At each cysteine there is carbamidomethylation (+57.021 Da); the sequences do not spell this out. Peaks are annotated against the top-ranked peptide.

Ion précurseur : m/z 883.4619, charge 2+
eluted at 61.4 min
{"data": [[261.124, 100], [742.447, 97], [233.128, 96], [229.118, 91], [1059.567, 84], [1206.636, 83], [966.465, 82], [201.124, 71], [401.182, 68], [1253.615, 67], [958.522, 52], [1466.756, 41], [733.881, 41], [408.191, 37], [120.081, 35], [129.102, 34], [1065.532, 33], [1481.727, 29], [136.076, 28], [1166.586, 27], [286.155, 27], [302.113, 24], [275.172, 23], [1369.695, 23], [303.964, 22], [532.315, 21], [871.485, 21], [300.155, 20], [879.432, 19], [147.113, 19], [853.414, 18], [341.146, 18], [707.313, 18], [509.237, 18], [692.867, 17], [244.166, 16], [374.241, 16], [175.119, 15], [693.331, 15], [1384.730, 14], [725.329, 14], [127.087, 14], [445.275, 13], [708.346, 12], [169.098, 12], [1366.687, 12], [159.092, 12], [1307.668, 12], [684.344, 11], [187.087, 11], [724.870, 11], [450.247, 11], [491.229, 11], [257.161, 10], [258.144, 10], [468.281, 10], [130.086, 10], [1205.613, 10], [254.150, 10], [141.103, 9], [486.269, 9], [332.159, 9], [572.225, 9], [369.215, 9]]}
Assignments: [(147.113, "y1"), (275.172, "y2"), (374.241, "y3"), (445.275, "y4"), (742.447, "y7"), (871.485, "y8"), (958.522, "y9"), (1059.567, "y10"), (1206.636, "y11"), (1369.695, "y12"), (1466.756, "y13"), (733.881, "y13(2+)"), (229.118, "b2"), (300.155, "b3"), (129.102, "y1-H2O"), (130.086, "y1-NH3"), (257.161, "y2-H2O"), (258.144, "y2-NH3"), (724.870, "y13-H2O(2+)"), (201.124, "a2"), (141.103, "int(AP-CO)"), (169.098, "int(AP)"), (233.128, "int(PY-CO)"), (261.124, "int(PY)"), (332.159, "int(APY)"), (369.215, "int(PLSA)"), (408.191, "int(PYF)"), (468.281, "int(PLSAV)"), (509.237, "int(PYFT)"), (120.081, "imm(F)"), (136.076, "imm(Y)")]
Proposed peptide: DLAPYFTSEPLSAVQK [99%]
Formula: C81H124N18O26
Calculated mass: 1764.8934 Da
Error: +9.0 ppm
Protein match: Cell adhesion molecule-related/down-regulated by oncogenes (CDON, Q4KMG0)
Position in protein: 26-41
Taxon: Homo sapiens
Measured neutral mass: 1764.909 Da
Termini: one end was not made by the enzyme

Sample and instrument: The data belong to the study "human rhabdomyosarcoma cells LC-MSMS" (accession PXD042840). Derived from Homo sapiens. Conditions of this sample: run type: blank. Digestion of the proteins employed trypsin. Fragmentation: HCD; instrument: Q Exactive HF.